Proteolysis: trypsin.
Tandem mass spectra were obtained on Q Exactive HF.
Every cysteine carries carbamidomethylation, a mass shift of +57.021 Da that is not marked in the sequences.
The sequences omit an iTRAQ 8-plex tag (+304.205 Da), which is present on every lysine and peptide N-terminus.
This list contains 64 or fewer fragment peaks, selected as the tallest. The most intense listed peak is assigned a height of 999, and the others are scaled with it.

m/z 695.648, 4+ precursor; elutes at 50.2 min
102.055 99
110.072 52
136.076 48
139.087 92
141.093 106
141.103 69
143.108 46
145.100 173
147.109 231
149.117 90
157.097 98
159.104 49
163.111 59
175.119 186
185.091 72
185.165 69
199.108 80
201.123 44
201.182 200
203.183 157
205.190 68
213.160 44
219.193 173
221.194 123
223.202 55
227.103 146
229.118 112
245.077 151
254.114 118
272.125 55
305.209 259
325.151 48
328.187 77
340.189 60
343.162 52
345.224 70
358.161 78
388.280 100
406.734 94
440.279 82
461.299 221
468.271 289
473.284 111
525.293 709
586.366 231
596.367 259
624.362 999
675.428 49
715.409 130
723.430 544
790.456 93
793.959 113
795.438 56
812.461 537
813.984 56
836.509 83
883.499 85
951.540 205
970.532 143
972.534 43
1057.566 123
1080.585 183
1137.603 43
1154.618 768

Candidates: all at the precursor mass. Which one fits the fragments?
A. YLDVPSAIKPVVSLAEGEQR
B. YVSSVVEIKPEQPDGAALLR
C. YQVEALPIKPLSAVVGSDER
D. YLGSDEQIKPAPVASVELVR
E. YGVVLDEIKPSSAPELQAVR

Answer: E

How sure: 0.99
Assignments: immonium E (102.055), immonium Y (136.076), int GV (157.097), y1 (175.119), int PS (185.091), int VL-28 (185.165), int PE-28 (199.108), int LD-28 (201.123), int VL (213.160), int PE (227.103), int LD (229.118), int DE (245.077), int PSS-18 (254.114), int PSS (272.125), int VLD (328.187), int PEL (340.189), int PSSA (343.162), y3 (345.224), int LDE (358.161), y7^2+ (406.734), a1 (440.279), b1 (468.271), y4 (473.284), b2 (525.293), y5 (586.366), a3 (596.367), b3 (624.362), y6 (715.409), b4 (723.430), int DEIK (790.456), y12^2+ (793.959), y7-17 (795.438), y7 (812.461), b5 (836.509), y8 (883.499), b6 (951.540), y9 (970.532), y15^2+ (972.534), y10 (1057.566), b7 (1080.585), y11-17 (1137.603), y11 (1154.618)